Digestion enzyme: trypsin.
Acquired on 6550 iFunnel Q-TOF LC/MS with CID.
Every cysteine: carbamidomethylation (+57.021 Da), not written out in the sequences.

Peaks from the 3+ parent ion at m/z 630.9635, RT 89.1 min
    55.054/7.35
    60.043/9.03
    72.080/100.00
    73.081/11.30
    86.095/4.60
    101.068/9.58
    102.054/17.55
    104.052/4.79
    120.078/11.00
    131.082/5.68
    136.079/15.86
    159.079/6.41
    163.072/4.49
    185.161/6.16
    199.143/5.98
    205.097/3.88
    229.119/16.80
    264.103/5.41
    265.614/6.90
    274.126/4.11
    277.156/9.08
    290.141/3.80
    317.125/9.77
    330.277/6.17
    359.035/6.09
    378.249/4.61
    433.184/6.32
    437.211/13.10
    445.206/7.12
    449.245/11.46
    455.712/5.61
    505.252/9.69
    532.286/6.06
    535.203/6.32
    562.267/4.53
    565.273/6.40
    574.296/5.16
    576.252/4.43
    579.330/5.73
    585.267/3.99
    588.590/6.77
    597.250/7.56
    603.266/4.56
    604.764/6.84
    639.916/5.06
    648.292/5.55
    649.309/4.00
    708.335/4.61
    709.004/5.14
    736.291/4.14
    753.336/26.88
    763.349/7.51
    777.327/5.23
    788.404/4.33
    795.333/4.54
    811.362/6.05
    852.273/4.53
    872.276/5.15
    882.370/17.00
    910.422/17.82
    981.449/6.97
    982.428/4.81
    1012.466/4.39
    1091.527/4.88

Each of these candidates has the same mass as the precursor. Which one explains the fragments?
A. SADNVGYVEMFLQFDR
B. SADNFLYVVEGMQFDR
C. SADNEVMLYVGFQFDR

Answer: B
Matched fragment ions of the b and y series: 4 for A, 10 for B and 4 for C.

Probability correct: 0.99
Explained peaks:
y(2)	290.141
y(3)	437.211
y(4)	565.273
y(6)	753.336
y(7)	882.370
y(8)	981.449
b(2)	159.079
b(6)	648.292
b(7)	811.362
b(8)	910.422
y(7)-NH3^2	433.184
a(2)	131.082
int(VV)	199.143
int(VE)	229.119
int(LY)	277.156
int(GMQ)	317.125
V immonium	72.080
L/I immonium	86.095
E immonium	102.054
M immonium	104.052
F immonium	120.078
Y immonium	136.079